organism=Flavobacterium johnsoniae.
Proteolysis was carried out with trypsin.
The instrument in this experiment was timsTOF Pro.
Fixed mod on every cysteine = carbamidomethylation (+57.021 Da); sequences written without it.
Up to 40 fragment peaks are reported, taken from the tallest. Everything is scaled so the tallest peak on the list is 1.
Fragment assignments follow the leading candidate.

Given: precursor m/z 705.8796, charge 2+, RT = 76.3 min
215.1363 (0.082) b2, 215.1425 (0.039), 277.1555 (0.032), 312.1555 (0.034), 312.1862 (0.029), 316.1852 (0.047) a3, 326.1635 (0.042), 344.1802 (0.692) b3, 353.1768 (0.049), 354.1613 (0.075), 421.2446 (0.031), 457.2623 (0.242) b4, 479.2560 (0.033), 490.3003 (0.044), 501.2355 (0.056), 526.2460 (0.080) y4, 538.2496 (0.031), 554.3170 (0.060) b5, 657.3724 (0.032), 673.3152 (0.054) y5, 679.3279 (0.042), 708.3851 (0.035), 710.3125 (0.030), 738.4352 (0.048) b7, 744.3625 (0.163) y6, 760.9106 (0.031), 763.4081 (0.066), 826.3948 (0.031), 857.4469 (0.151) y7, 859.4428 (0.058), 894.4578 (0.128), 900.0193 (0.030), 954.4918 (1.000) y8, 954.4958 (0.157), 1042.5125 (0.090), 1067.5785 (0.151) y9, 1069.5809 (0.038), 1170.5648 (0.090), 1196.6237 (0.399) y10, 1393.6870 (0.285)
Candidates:
  TLELPLAFYSEK (prob. 99%)
Theoretical neutral mass: 1409.7442 Da
Backbone bonds with an ion: 7 of 11
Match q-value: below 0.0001
Observed mass: 1409.745 Da